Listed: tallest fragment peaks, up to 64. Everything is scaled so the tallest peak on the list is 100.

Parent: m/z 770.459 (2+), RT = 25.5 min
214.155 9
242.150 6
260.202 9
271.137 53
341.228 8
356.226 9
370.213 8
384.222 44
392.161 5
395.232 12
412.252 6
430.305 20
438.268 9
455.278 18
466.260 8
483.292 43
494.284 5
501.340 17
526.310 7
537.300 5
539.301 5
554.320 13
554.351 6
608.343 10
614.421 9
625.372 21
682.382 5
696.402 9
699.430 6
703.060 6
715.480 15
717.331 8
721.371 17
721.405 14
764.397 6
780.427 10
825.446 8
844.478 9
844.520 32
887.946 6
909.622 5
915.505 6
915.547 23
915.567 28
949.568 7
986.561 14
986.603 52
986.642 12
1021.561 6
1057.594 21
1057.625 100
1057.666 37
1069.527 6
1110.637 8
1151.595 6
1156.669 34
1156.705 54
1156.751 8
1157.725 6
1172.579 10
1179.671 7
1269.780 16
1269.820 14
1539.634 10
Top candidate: AAQLVAAAETIAGLIK - very high
Bond coverage: 11 of 15 | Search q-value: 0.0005 | Precursor neutral mass: 1538.903 Da | Residues whose order the peaks leave open: G13-K16
Annotation: {"internal-QL-CO": 214.155, "internal-QL": 242.150, "b3": 271.137, "b4": 384.222, "y4": 430.305, "b5-NH3": 466.260, "b5": 483.292, "y5": 501.340, "b6-NH3": 537.300, "b6": 554.320, "b7-NH3": 608.343, "y6": 614.421, "b7": 625.372, "b8": 696.402, "y14++": 699.430, "y7": 715.480, "b9": 825.446, "y8": 844.520, "y9": 915.547, "y10": 986.603, "b11-H2O": 1021.561, "y11": 1057.625, "b12": 1110.637, "y12": 1156.705, "y13": 1269.780}

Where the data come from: Digestion of the proteins employed trypsin. Note that the instrument was Q Exactive HF.